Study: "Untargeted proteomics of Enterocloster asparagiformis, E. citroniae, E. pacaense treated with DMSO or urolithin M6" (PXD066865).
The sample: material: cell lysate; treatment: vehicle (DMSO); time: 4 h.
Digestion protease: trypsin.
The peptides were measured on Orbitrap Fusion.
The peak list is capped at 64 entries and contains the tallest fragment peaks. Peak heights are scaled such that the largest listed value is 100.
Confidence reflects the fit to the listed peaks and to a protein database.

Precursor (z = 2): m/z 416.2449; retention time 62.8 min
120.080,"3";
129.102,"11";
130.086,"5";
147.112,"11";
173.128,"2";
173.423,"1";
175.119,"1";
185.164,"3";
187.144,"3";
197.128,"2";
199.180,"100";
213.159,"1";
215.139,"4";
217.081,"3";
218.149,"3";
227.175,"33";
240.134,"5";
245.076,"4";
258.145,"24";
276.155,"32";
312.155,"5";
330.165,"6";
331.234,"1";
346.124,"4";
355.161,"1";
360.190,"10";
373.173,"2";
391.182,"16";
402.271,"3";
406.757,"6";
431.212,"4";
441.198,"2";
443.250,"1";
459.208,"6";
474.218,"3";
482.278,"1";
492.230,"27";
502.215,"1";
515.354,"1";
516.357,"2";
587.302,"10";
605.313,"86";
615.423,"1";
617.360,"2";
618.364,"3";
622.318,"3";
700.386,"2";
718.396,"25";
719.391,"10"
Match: LLLTDEK (confidence 99%)
Molecular formula: C37H66N8O13
Precursor mass error: +0.4 ppm
Explained intensity: 86%
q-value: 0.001
Precursor neutral mass: 830.475 Da
Stretches of unproven order: none
Peak annotations: 147.112 -> y1, 276.155 -> y2, 391.182 -> y3, 492.230 -> y4, 605.313 -> y5, 718.396 -> y6, 227.175 -> b2, 129.102 -> y1-H2O, 130.086 -> y1-NH3, 258.145 -> y2-H2O, 373.173 -> y3-H2O, 474.218 -> y4-H2O, 587.302 -> y5-H2O, 700.386 -> y6-H2O, 199.180 -> a2, 187.144 -> int(LT-CO), 197.128 -> int(LT-H2O), 215.139 -> int(LT), 217.081 -> int(TD), 245.076 -> int(DE), 312.155 -> int(LTD-H2O), 330.165 -> int(LTD), 346.124 -> int(TDE), 443.250 -> int(LLTD), 459.208 -> int(LTDE)